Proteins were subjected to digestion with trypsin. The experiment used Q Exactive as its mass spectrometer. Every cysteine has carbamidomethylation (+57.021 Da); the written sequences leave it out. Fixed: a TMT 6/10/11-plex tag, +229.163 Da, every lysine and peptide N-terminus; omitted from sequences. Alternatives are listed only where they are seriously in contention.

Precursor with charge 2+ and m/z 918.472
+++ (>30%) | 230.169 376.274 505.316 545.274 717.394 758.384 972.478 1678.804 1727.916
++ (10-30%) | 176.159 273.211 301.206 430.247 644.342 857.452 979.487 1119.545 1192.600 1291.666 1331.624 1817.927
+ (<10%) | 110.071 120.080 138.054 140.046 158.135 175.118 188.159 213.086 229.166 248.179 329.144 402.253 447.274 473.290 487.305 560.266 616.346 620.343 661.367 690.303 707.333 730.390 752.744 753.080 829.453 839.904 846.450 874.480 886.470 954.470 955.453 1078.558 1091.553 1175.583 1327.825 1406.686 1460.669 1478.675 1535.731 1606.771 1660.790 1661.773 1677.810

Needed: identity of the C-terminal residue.
K = lysine.

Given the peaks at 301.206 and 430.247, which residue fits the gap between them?
The observed gap, 129.041, agrees with the residue mass of glutamate (E), 129.043.

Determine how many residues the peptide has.
It has 12 residues.

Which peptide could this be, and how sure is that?
AEDVNVDFPDEK 99%

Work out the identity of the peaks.
120.08 (imm F) | 213.09 (int. PD) | 230.17 (cleaved tag) | 273.21 (a1) | 301.21 (b1) | 329.14 (int. DVN) | 376.27 (y1) | 402.25 (a2) | 430.25 (b2) | 487.31 (y2-H2O) | 505.32 (y2) | 545.27 (b3) | 616.35 (a4) | 620.34 (y3) | 644.34 (b4) | 717.39 (y4) | 730.39 (a5) | 758.38 (b5) | 829.45 (a6) | 846.45 (y5-H2O) | 857.45 (b6) | 954.47 (b7-H2O) | 955.45 (b7-NH3) | 972.48 (b7) | 979.49 (y6) | 1078.56 (y7) | 1091.55 (a8) | 1119.55 (b8) | 1192.60 (y8) | 1291.67 (y9) | 1331.62 (b10) | 1406.69 (y10) | 1460.67 (b11) | 1535.73 (y11)